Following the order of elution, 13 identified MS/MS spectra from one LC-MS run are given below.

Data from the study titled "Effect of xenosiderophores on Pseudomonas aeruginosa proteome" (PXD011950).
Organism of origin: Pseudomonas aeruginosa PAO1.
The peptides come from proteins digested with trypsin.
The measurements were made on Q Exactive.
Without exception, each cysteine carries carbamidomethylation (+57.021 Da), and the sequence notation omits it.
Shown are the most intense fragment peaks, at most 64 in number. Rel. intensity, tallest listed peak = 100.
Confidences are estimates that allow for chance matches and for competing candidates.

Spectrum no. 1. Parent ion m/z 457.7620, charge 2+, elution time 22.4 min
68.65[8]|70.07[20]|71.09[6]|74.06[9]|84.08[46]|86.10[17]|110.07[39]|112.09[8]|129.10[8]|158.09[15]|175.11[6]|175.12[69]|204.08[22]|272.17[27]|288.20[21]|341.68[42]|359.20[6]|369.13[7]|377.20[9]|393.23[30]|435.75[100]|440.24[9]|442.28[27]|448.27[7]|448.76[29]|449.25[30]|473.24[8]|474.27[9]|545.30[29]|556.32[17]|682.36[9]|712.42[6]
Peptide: TTRNPGLR [0.99]
Observed mass: 913.509 Da
Assigned peaks: immonium P = 70.07 | a1 = 74.06 | immonium L/I = 86.10 | immonium R-NH3 = 112.09 | y1-NH3 = 158.09 | a2 = 175.11 | y1 = 175.12 | y2 = 288.20 | b3 = 359.20 | y4 = 442.28 | precursor-H2O²⁺ = 448.76 | precursor-NH3²⁺ = 449.25 | b4 = 473.24 | y5 = 556.32 | y6 = 712.42
Likely interfering peptide: CAHAGELR [z=2] - b3 = 369.13 | y4 = 474.27 | y5 = 545.30 | y6 = 682.36

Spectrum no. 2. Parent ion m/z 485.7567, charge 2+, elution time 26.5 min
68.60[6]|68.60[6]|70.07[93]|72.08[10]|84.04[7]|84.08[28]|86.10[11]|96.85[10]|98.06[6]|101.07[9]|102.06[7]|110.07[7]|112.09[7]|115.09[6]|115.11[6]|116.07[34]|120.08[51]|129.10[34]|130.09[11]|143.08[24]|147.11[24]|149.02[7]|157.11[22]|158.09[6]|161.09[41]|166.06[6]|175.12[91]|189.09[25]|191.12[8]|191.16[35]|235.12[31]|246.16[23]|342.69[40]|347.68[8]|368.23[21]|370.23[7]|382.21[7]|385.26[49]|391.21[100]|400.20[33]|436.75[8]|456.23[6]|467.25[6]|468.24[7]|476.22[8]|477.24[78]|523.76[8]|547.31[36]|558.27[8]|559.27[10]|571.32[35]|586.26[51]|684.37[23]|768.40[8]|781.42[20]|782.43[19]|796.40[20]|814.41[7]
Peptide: RQDGEPLR [0.95]
Observed mass: 969.499 Da
Assigned peaks: immonium P = 70.07 | immonium E-H2O = 84.04 | immonium L/I = 86.10 | immonium Q = 101.07 | immonium E = 102.06 | immonium R-NH3 = 112.09 | y1-H2O = 157.11 | y1-NH3 = 158.09 | y1 = 175.12 | y3-NH3 = 368.23 | y3 = 385.26 | b3 = 400.20 | precursor-NH3²⁺ = 477.24 | a5 = 558.27 | y5 = 571.32 | b5 = 586.26 | a7 = 768.40 | b7 = 796.40 | y7 = 814.41

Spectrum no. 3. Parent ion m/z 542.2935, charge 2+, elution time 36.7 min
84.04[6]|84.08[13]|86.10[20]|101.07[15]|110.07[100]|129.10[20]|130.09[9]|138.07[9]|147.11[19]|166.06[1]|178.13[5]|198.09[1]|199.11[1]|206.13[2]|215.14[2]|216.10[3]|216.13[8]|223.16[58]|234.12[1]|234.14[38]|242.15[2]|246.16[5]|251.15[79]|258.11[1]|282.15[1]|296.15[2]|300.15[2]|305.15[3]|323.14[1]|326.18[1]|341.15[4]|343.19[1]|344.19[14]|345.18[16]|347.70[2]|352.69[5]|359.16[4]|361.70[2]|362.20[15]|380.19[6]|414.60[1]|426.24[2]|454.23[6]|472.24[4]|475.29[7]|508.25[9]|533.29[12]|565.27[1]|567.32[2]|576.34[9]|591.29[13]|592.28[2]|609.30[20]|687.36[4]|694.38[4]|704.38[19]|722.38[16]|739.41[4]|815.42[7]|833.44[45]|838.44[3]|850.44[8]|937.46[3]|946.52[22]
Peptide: HLEQTIQSK [0.99]
Observed mass: 1082.572 Da
Assigned peaks: immonium E-H2O = 84.04 | immonium K-NH3 = 84.08 | immonium L/I = 86.10 | immonium Q = 101.07 | immonium H = 110.07 | y1-H2O = 129.10 | y1-NH3 = 130.09 | y1 = 147.11 | int. QS-H2O = 198.09 | int. TI = 215.14 | int. QS = 216.10 | y2-H2O = 216.13 | a2 = 223.16 | y2 = 234.14 | int. IQ = 242.15 | b2 = 251.15 | int. EQ = 258.11 | b5-H2O²⁺ = 296.15 | b5²⁺ = 305.15 | int. EQT-H2O = 341.15 | int. QTI = 343.19 | y3-H2O = 344.19 | y3-NH3 = 345.18 | b6-H2O²⁺ = 352.69 | int. EQT = 359.16 | b6²⁺ = 361.70 | y3 = 362.20 | b3 = 380.19 | int. LEQT = 472.24 | y4 = 475.29 | b4 = 508.25 | precursor-H2O²⁺ = 533.29 | y5 = 576.34 | b5-H2O = 591.29 | b5 = 609.30 | y6-NH3 = 687.36 | a6 = 694.38 | b6 = 722.38 | y7-H2O = 815.42 | y7 = 833.44 | b7 = 850.44 | b8 = 937.46 | y8 = 946.52

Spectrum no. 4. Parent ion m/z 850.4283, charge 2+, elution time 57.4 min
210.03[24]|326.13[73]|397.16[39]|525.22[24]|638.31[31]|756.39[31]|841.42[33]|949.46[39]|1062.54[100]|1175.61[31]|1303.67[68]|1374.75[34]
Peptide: MGHAGAIISGGKGTADEK [0.90]
Observed mass: 1698.842 Da
Assigned peaks: b3 = 326.13 | b4 = 397.16 | b6 = 525.22 | b7 = 638.31 | y16²⁺ = 756.39 | precursor-H2O²⁺ = 841.42 | y10 = 949.46 | y11 = 1062.54 | y12 = 1175.61 | y14 = 1303.67

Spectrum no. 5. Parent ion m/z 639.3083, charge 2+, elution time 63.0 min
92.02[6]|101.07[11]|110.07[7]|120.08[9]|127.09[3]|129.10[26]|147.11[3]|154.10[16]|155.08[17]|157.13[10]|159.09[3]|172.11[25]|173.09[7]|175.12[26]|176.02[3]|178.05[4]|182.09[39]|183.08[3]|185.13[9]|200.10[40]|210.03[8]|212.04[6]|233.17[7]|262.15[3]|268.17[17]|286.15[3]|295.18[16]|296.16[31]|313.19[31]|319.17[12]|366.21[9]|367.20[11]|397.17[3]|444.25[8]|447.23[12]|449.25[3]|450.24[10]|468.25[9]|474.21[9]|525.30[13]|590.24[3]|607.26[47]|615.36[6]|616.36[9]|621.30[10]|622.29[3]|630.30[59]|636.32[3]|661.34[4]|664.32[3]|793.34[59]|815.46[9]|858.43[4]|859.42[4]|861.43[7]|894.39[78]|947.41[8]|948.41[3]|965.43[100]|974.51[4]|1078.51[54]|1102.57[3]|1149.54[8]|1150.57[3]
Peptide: QAIATWCQGSR [0.99]
Observed mass: 1276.602 Da
Assigned peaks: a1 = 101.07 | int. AT-H2O = 155.08 | int. AI-CO = 157.13 | immonium W = 159.09 | a2 = 172.11 | int. AT = 173.09 | y1 = 175.12 | b2-H2O = 182.09 | b2-NH3 = 183.08 | int. AI = 185.13 | b2 = 200.10 | y2 = 262.15 | b3-H2O = 295.18 | b3-NH3 = 296.16 | b3 = 313.19 | y3 = 319.17 | b4-H2O = 366.21 | b4-NH3 = 367.20 | y6²⁺ = 397.17 | y4 = 447.23 | b5-NH3 = 468.25 | y8-H2O²⁺ = 474.21 | y5-NH3 = 590.24 | y5 = 607.26 | precursor-H2O²⁺ = 630.30 | y6 = 793.34 | y7 = 894.39 | y8-H2O = 947.41 | y8-NH3 = 948.41 | y8 = 965.43 | y9 = 1078.51 | y10 = 1149.54

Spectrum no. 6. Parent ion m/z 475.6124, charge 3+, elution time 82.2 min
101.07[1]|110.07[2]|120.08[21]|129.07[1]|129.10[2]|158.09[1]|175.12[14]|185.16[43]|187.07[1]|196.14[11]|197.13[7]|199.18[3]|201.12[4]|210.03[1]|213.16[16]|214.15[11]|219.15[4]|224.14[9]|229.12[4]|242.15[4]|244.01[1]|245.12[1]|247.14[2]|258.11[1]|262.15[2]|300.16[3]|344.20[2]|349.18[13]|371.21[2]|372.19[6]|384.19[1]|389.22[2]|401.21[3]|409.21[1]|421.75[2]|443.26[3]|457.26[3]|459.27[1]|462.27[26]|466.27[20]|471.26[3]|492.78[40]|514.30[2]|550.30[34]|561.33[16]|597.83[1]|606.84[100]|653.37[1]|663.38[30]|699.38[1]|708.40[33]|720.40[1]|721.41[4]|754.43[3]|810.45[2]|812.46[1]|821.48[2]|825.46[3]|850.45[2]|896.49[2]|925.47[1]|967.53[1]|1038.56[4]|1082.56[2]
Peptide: VLLDAAATRLPER [0.99]
Observed mass: 1423.815 Da
Assigned peaks: y1-NH3 = 158.09 | y1 = 175.12 | a2 = 185.16 | int. DA = 187.07 | int. LD-CO = 201.12 | b2 = 213.16 | int. LD = 229.12 | int. DAA = 258.11 | int. LDA = 300.16 | y3-NH3 = 384.19 | y3 = 401.21 | y7²⁺ = 421.75 | y8²⁺ = 457.26 | y9²⁺ = 492.78 | y4 = 514.30 | y10²⁺ = 550.30 | b11²⁺ = 561.33 | y11-H2O²⁺ = 597.83 | y11²⁺ = 606.84 | y5-NH3 = 653.37 | y12²⁺ = 663.38 | y6-NH3 = 754.43 | y7-NH3 = 825.46 | y8-NH3 = 896.49 | y9-NH3 = 967.53 | y10-NH3 = 1082.56

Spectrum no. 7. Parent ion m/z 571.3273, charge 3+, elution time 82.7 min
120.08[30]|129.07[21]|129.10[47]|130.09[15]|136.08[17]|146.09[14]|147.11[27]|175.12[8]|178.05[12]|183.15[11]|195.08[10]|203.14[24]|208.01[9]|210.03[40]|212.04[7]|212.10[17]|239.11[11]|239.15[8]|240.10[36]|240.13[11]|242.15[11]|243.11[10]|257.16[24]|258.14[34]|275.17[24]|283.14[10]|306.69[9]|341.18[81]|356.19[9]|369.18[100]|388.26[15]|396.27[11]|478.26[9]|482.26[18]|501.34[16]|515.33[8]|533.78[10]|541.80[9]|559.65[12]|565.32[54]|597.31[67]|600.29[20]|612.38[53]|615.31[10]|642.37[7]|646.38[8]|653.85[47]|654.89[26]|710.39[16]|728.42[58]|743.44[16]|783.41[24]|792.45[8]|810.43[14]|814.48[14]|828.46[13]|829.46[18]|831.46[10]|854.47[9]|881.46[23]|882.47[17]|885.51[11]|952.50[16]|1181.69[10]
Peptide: QQFGRPLAANQLIQK [0.99]
Observed mass: 1710.960 Da
Assigned peaks: immonium F = 120.08 | y1-H2O = 129.10 | y1-NH3 = 130.09 | y1 = 147.11 | b2-H2O = 239.11 | b2-NH3 = 240.10 | int. QL = 242.15 | int. NQ = 243.11 | y2-H2O = 257.16 | y2-NH3 = 258.14 | y2 = 275.17 | int. NQL = 356.19 | y3 = 388.26 | y4 = 501.34 | precursor-H2O³⁺ = 565.32 | b11-H2O²⁺ = 597.31 | b5-NH3 = 600.29 | y12-NH3²⁺ = 646.38 | b12-H2O²⁺ = 653.85 | y12²⁺ = 654.89 | b13-H2O²⁺ = 710.39 | y13²⁺ = 728.42 | y6 = 743.44 | y14²⁺ = 792.45 | b7-NH3 = 810.43 | y7 = 814.48 | b8-NH3 = 881.46 | y8 = 885.51 | b9-NH3 = 952.50

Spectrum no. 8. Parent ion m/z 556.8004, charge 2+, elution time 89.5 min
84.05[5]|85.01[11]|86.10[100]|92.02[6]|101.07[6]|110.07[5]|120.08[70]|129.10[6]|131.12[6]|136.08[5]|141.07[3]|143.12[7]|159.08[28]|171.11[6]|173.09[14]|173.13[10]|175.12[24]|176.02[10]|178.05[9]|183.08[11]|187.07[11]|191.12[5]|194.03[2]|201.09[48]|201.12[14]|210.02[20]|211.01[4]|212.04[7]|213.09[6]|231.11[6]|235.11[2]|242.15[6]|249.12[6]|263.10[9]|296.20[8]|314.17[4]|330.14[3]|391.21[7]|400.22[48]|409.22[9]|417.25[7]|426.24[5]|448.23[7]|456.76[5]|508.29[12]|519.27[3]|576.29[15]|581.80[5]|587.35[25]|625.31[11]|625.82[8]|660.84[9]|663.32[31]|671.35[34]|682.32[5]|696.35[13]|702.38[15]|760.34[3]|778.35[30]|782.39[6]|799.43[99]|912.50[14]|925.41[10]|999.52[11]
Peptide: EALPDGLLER [0.99]
Observed mass: 1111.586 Da
Assigned peaks: immonium E-H2O = 84.05 | immonium L/I = 86.10 | int. GL-CO = 143.12 | int. GL = 171.11 | a2 = 173.09 | y1 = 175.12 | b2-H2O = 183.08 | b2 = 201.09 | int. PD = 213.09 | b3 = 314.17 | y7²⁺ = 400.22 | y3 = 417.25 | y8²⁺ = 456.76 | y5 = 587.35 | b7 = 696.35 | y6 = 702.38 | y7 = 799.43
Likely interfering peptide: LSLQYVYAR [z=2] - b2 = 201.12 | y3 = 409.22 | y4 = 508.29 | y5 = 671.35 | y7 = 912.50 | y8 = 999.52

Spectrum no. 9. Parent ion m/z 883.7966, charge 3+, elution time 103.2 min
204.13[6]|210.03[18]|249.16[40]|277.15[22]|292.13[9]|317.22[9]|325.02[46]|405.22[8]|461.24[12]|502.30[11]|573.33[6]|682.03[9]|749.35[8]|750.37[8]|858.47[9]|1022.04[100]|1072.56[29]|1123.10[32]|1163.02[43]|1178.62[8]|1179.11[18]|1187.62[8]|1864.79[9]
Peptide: IYQTTPTEVTQITRDDTIAGQLGK [0.90]
Observed mass: 2648.368 Da
Assigned peaks: y2 = 204.13 | a2 = 249.16 | b2 = 277.15 | int. YQ = 292.13 | y3 = 317.22 | b3 = 405.22 | y5 = 502.30 | y6 = 573.33 | y16²⁺ = 858.47 | y19²⁺ = 1022.04 | y20²⁺ = 1072.56 | y21²⁺ = 1123.10

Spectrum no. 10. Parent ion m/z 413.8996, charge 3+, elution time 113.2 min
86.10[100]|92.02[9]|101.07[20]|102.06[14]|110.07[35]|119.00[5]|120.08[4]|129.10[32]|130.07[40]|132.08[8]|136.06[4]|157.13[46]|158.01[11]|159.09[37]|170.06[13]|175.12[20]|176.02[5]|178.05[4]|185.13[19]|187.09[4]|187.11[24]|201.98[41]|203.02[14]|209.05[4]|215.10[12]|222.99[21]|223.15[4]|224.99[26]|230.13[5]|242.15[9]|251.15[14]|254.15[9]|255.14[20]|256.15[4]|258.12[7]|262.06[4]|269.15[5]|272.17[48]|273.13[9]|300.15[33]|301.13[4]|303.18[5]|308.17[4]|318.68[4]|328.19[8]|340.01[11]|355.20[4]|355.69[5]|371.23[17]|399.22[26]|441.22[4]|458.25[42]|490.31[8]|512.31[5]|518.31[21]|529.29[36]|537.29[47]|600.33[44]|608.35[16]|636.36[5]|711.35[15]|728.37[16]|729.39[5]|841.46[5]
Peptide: ALDVLQAAWPR [0.99]
Observed mass: 1238.677 Da
Assigned peaks: immonium L/I = 86.10 | immonium Q = 101.07 | a2 = 157.13 | immonium W = 159.09 | y1 = 175.12 | b2 = 185.13 | int. DV-CO = 187.11 | int. DV = 215.10 | int. AW-CO = 230.13 | int. LQ = 242.15 | y2-NH3 = 255.14 | int. AW = 258.12 | y2 = 272.17 | b3 = 300.15 | int. LDV = 328.19 | a4 = 371.23 | b4 = 399.22 | y3-NH3 = 441.22 | y3 = 458.25 | b5 = 512.31 | y4 = 529.29 | y5 = 600.33 | y6-NH3 = 711.35 | y6 = 728.37 | y7 = 841.46

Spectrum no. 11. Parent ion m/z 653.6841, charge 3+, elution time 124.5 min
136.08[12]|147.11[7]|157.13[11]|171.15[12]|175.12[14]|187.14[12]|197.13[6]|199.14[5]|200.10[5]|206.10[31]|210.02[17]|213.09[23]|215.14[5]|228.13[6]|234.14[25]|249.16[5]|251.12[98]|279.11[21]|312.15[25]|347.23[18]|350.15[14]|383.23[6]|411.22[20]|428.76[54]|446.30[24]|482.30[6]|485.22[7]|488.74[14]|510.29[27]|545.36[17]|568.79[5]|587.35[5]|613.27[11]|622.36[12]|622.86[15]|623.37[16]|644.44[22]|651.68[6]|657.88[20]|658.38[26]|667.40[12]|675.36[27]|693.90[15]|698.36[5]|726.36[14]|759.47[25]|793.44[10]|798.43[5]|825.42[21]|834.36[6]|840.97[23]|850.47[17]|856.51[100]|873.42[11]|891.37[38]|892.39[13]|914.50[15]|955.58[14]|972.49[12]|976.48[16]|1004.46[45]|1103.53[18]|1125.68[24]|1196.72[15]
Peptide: MFAFEHAGIVPDVVVLSK [0.99]
Observed mass: 1958.030 Da
Assigned peaks: y1 = 147.11 | int. VV-CO = 171.15 | int. VP = 197.13 | int. VV = 199.14 | int. PD = 213.09 | y4-NH3²⁺ = 215.14 | y2 = 234.14 | a2 = 251.12 | b2 = 279.11 | int. VPD = 312.15 | y3 = 347.23 | b3 = 350.15 | int. VPDV = 411.22 | y8²⁺ = 428.76 | y4 = 446.30 | int. AFEH = 485.22 | int. PDVVV = 510.29 | y5 = 545.36 | y13-H2O²⁺ = 658.38 | y13²⁺ = 667.40 | y7 = 759.47 | b7 = 834.36 | y16²⁺ = 840.97 | y8 = 856.51 | b8 = 891.37 | y17²⁺ = 914.50 | y9 = 955.58 | b9 = 1004.46 | b10 = 1103.53 | y11 = 1125.68 | y12 = 1196.72

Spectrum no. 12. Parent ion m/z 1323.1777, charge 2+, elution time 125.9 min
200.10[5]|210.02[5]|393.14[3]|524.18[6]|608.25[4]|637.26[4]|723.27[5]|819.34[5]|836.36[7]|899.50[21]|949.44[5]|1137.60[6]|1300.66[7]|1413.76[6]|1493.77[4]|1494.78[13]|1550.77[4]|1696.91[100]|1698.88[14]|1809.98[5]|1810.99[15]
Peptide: AQMNYDLIPSVIYTHPEIAWVGK [0.90]
Observed mass: 2644.341 Da
Assigned peaks: b2 = 200.10 | int. NYD = 393.14 | int. MNYD = 524.18 | b5 = 608.25 | b6 = 723.27 | b7-NH3 = 819.34 | b7 = 836.36 | y8 = 899.50 | b8 = 949.44 | y10 = 1137.60 | y11 = 1300.66 | y12 = 1413.76 | y15 = 1696.91 | y16 = 1809.98

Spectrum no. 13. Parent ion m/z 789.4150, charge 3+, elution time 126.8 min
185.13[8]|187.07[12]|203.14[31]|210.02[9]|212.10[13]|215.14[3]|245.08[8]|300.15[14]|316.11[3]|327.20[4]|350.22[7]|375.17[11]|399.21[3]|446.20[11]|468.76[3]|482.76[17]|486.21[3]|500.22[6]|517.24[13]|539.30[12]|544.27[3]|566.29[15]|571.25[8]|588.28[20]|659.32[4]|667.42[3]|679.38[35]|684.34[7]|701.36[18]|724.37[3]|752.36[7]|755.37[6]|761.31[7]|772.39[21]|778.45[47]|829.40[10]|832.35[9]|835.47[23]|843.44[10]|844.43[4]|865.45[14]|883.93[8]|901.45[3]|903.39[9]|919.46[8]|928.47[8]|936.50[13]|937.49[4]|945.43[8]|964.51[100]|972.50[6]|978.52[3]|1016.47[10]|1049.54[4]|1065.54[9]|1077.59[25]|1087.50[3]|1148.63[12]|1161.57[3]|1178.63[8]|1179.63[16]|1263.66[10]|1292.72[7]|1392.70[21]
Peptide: VLHSELVGEIADEPNYAAALAAL [0.99]
Observed mass: 2365.223 Da
Assigned peaks: y2-H2O = 185.13 | int. GE = 187.07 | y2 = 203.14 | int. PN = 212.10 | int. DE = 245.08 | int. GEI = 300.15 | int. ADE = 316.11 | int. AAAL = 327.20 | b3 = 350.22 | int. PNY = 375.17 | int. PNYA = 446.20 | b9²⁺ = 482.76 | int. PNYAA = 517.24 | b10²⁺ = 539.30 | b5 = 566.29 | int. PNYAAA = 588.28 | b6 = 679.38 | b7 = 778.45 | b8 = 835.47 | b16²⁺ = 883.93 | b17²⁺ = 919.46 | b9 = 964.51 | b10 = 1077.59 | b11 = 1148.63 | b12 = 1263.66 | b13 = 1392.70